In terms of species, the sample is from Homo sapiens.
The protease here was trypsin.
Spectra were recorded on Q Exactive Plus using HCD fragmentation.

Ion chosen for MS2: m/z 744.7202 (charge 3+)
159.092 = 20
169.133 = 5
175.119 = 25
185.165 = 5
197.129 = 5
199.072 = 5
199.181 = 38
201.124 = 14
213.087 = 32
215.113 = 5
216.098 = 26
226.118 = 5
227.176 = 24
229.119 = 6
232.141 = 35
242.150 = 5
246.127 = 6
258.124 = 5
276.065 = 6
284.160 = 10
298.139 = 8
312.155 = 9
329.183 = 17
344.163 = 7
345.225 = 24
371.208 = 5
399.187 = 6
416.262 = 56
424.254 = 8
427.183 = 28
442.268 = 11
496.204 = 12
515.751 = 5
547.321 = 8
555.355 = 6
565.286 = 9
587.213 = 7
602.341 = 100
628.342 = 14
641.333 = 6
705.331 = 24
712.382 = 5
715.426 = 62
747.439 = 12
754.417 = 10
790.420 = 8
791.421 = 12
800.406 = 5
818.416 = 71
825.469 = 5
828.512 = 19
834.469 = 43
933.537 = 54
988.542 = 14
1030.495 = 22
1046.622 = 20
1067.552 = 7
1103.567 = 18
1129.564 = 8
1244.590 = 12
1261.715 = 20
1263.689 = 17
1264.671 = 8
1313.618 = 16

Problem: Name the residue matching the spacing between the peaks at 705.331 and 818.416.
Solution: Gap 113.085: leucine or isoleucine (L/I), residue mass 113.084.

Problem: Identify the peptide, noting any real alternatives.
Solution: LPVM[Oxidation]TM[Oxidation]IPDVDC[Carbamidomethyl]LLWAIGR
Estimated confidence: 0.99

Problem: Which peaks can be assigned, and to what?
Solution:
- 159.092: imm. W
- 169.133: int PV-CO
- 175.119: y1
- 197.129: int PV
- 213.087: int PD
- 215.113: y2-NH3
- 232.141: y2
- 242.150: int AIG
- 258.124: int WA
- 276.065: int DC[Carbamidomethyl]
- 312.155: int PDV
- 344.163: int PVM[Oxidation]
- 345.225: y3
- 371.208: int LWA
- 416.262: y4
- 427.183: int PDVD
- 587.213: int PDVDC[Carbamidomethyl]
- 602.341: y5
- 641.333: b6-CH4SO
- 705.331: b6
- 715.426: y6
- 754.417: b7-CH4SO
- 790.420: a7
- 800.406: b7-H2O
- 818.416: b7
- 828.512: y7
- 988.542: y8
- 1030.495: b9
- 1103.567: y9
- 1129.564: b10
- 1244.590: b11
Likely also present: LISQIVSSITASLR, 2+, precursor 744.45. Ions: b2 227.176, b4 442.268, y5 547.321, y7 747.439, y8 834.469, y9 933.537, y10 1046.622, y12 1261.715